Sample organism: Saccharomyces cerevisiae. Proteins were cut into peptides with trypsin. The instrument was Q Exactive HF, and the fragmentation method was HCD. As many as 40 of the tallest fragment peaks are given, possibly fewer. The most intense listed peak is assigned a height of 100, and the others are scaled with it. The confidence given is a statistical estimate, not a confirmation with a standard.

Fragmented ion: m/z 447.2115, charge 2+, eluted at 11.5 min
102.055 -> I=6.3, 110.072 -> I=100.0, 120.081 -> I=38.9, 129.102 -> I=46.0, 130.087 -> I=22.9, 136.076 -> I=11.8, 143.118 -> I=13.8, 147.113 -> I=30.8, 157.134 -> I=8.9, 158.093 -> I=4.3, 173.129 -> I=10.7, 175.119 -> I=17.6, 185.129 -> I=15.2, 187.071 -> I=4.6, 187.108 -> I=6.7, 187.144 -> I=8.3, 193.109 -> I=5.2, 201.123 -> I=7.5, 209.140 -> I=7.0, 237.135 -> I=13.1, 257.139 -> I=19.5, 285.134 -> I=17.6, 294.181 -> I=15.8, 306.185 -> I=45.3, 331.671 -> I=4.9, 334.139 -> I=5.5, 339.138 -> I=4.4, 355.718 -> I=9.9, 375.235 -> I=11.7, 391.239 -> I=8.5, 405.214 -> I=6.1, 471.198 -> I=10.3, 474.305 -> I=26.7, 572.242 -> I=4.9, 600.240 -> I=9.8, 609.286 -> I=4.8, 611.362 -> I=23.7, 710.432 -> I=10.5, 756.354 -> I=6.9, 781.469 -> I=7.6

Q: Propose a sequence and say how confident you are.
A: HFADEFK
Confidence: 98%

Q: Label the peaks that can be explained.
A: y1 147.113, y2 294.181, y5 609.286, y6 756.354, b2 285.134, b4 471.198, b5 600.240, y1-H2O 129.102, y1-NH3 130.087, y3-H2O 405.214, a2 257.139, a5 572.242, AD internal 187.071, FAD internal 334.139, E immonium 102.055, H immonium 110.072, F immonium 120.081